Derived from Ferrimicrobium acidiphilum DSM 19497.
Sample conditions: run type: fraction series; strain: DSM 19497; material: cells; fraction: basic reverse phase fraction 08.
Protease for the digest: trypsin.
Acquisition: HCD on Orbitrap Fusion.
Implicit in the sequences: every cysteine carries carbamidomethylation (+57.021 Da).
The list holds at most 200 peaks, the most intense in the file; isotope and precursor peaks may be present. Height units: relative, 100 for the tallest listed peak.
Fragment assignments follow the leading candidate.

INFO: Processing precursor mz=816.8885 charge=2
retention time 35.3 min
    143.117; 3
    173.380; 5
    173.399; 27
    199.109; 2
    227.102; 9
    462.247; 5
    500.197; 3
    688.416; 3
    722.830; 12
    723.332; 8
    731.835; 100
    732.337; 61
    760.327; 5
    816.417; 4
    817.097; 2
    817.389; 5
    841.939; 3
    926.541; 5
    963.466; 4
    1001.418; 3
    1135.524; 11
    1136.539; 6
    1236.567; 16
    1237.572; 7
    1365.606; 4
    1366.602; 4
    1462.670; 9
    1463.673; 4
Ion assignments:
462.247	y3 +TWR
688.416	y5 +LI
963.466	y7 +CD
1135.524	y9 +GD
1236.567	y10 +T
1365.606	y11 +E
1462.670	y12 +P
731.835	y12++
722.830	y12-H2O++
143.117	a2
199.109	internal PE-CO
227.102	internal PE
500.197	internal PETGD
723.332	y12-H2O++ isotope
732.337	y12++ isotope
1237.572	y10 isotope
1366.602	y11 isotope
1463.673	y12 isotope
Leading candidate: GIPETGDCDLITWR (confidence 99%)
PTMs: only the fixed ones
Calculated monoisotopic mass: 1631.7614 Da
Explained intensity: 80%
Backbone bonds with an ion: 7 of 13
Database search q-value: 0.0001
Protein: N-acetylmuramoyl-L-alanine amidase CwlA (cwlA, A0A0D8FU26)
Protein positions: 51-64
Precursor neutral mass: 1631.762 Da